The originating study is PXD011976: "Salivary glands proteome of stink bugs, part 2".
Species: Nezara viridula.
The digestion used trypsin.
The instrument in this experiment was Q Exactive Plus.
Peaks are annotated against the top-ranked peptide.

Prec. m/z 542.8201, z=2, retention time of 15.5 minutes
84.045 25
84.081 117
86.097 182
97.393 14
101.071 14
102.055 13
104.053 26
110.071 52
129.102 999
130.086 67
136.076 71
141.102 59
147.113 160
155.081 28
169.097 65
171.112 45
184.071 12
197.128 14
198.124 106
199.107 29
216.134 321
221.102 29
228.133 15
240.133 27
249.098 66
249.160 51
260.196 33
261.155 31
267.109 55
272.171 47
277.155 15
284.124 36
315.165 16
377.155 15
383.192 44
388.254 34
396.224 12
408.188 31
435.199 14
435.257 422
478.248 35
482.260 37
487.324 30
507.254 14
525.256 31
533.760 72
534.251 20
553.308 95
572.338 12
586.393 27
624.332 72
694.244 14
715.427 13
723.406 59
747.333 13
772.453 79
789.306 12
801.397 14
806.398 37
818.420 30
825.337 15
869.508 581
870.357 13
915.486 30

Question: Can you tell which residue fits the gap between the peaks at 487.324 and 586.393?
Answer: The gap is 99.069, which matches valine (V), residue mass 99.068.

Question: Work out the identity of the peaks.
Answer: 147.11 -> y(1) | 388.25 -> y(4) | 487.32 -> y(5) | 586.39 -> y(6) | 715.43 -> y(7) | 772.45 -> y(8) | 869.51 -> y(9) | 435.26 -> y(9)^2 | 216.13 -> b(2) | 129.10 -> y(1)-18 | 130.09 -> y(1)-17 | 198.12 -> b(2)-18 | 199.11 -> b(2)-17 | 284.12 -> int(PGE) | 383.19 -> int(PGEV) | 482.26 -> int(PGEVV) | 84.05 -> immonium E-18 | 84.08 -> immonium K-17 | 102.06 -> immonium E

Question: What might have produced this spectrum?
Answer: SKPGEVVAAVK (0.99)

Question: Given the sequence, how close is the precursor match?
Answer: -2.9 ppm, based on a calculated m/z of 542.8217.